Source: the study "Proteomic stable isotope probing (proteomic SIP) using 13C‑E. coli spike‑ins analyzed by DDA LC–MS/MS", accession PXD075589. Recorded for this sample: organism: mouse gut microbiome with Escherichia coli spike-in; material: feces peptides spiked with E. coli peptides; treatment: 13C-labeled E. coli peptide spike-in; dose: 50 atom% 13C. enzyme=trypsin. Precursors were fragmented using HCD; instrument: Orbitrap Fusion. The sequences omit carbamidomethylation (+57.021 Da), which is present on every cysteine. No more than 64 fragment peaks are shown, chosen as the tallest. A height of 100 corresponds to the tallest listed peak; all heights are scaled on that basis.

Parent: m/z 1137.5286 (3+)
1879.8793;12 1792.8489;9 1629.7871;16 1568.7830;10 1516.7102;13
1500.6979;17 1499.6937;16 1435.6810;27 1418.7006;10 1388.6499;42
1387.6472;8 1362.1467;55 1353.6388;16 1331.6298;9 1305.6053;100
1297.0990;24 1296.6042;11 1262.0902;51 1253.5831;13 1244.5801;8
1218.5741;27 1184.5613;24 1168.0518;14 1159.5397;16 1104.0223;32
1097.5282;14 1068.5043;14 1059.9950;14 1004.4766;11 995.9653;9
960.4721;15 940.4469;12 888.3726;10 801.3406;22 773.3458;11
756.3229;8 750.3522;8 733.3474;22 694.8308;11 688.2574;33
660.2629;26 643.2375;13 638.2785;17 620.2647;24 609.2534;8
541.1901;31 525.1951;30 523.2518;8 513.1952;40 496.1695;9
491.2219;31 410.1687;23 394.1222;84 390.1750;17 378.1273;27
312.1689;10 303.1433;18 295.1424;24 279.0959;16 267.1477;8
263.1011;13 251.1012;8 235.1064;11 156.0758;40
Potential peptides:
* YDDFFLSSTQAQQSYLQGFSHNILETSFH [near certain]
Modified residues: none; Elemental formula: C155H216N38O50; Monoisotopic mass: 3409.5528 Da; Intensity explained: 92%; Backbone bonds with an ion: 26 of 28; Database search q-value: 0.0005; Residues whose order the peaks leave open: Y1-D2, N22-I23
Identified fragments:
1879.8793;12 [y16] 1792.8489;9 [y15] 1629.7871;16 [y14] 1568.7830;10 [unknown] 1516.7102;13 [y13]
1500.6979;17 [y26-NH3++] 1499.6937;16 [y13-NH3] 1435.6810;27 [y25++] 1418.7006;10 [unknown] 1388.6499;42 [y12]
1387.6472;8 [unknown] 1362.1467;55 [y24++] 1353.6388;16 [y24-NH3++] 1331.6298;9 [y11] 1305.6053;100 [y23++]
1297.0990;24 [y23-NH3++] 1296.6042;11 [y23-H2O++] 1262.0902;51 [y22++] 1253.5831;13 [y22-NH3++] 1244.5801;8 [unknown]
1218.5741;27 [y21++] 1184.5613;24 [y10] 1168.0518;14 [y20++] 1159.5397;16 [y20-NH3++] 1104.0223;32 [y19++]
1097.5282;14 [y9] 1068.5043;14 [y18++] 1059.9950;14 [y18-NH3++] 1004.4766;11 [y17++] 995.9653;9 [y17-NH3++]
960.4721;15 [y8] 940.4469;12 [y16++] 888.3726;10 [b7] 801.3406;22 [b6] 773.3458;11 [a6]
756.3229;8 [unknown] 750.3522;8 [y13-NH3++] 733.3474;22 [y6] 694.8308;11 [y12++] 688.2574;33 [b5]
660.2629;26 [a5] 643.2375;13 [unknown] 638.2785;17 [unknown] 620.2647;24 [y5] 609.2534;8 [unknown]
541.1901;31 [b4] 525.1951;30 [int. DDFF] 523.2518;8 [int. DFFL] 513.1952;40 [a4] 496.1695;9 [unknown]
491.2219;31 [y4] 410.1687;23 [int. DFF] 394.1222;84 [b3] 390.1750;17 [y3] 378.1273;27 [int. DDF]
312.1689;10 [unknown] 303.1433;18 [y2] 295.1424;24 [int. FF] 279.0959;16 [b2] 267.1477;8 [int. FF-CO]
263.1011;13 [int. DF] 251.1012;8 [a2] 235.1064;11 [int. FS] 156.0758;40 [y1]